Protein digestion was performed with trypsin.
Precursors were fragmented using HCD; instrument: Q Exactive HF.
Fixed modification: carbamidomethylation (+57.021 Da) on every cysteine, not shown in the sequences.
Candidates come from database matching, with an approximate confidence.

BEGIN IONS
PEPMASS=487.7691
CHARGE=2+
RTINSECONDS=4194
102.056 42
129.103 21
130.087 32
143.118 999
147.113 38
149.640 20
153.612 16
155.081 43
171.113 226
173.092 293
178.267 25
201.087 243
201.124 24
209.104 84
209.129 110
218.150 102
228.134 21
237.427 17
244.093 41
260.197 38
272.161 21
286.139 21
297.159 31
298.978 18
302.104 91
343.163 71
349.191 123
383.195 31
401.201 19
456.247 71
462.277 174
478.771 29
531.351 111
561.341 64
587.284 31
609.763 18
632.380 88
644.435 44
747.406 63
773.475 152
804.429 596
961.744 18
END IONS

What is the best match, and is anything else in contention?
GLGDAVLMAK
Confidence: 0.99
Next best: none

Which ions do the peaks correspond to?
143.12: a2; 804.43: y8; 171.11: b2; 462.28: y4; 349.19: y3; 218.15: y2; 632.38: y6; 343.16: b4; 561.34: y5; 747.41: y7; 244.09: int. GDA; 147.11: y1; 130.09: y1-NH3; 478.77: parent-H2O 2+; 201.12: y2-NH3; 286.14: int. LGD; 129.10: y1-H2O; 228.13: b3

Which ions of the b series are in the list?
b2, b3 and b4.